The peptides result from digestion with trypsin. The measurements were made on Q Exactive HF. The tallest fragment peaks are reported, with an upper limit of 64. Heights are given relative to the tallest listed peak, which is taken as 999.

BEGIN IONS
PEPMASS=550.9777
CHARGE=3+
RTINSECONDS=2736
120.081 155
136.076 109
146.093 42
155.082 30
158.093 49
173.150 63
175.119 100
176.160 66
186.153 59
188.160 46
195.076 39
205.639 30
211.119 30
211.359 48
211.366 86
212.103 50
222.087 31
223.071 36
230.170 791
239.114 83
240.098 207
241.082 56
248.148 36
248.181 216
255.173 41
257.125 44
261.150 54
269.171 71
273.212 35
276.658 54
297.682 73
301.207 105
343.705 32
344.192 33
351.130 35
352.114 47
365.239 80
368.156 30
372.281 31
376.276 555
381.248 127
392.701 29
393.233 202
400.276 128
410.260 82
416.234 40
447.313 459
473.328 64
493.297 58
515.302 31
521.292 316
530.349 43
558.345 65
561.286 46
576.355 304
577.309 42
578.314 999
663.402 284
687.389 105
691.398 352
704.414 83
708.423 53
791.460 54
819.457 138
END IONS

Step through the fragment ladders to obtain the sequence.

A neutral mass of 1649.911 Da follows from the precursor at m/z 550.9777 with charge 3+.

Take water plus a proton (19.018) as the start and read the y series from the C-terminus:
y1 376.276: +357.258 = K(+229.16)
y2 447.313: +71.037 = A
y3 576.355: +129.042 = E
y4 704.414: +128.059 = Q
End of the y ladder to MH+: 946.50 = a gap of unknown composition

b ladder as read from the N-terminus, with a proton (1.007) as the base:
b1 393.233: +392.226 = Y with the terminal +229.16
b2 521.292: +128.059 = Q
b3 578.314: +57.022 = G
b4 691.398: +113.084 = L/I
b5 819.457: +128.059 = Q

Joining the ladders at b 819.457 and y 704.414: 128.05 = Q

Match: (+229.16)-YQGLQQQEAK(+229.16), calculated mass 1649.914 Da. The masses do not tell L from I, so that choice is not read from the ladders.

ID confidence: 99%
Ion assignments: 578.314 b(3); 230.170 intact tag; 376.276 y(1); 447.313 y(2); 691.398 b(4); 521.292 b(2); 576.355 y(3); 663.402 a(4); 393.233 b(1); 819.457 b(5); 136.076 Y immonium; 687.389 y(4)-NH3; 704.414 y(4); 365.239 a(1); 558.345 y(3)-H2O; 493.297 a(2); 791.460 a(5); 561.286 b(3)-NH3; 257.125 internal QQ; 343.705 y(4)-H2O++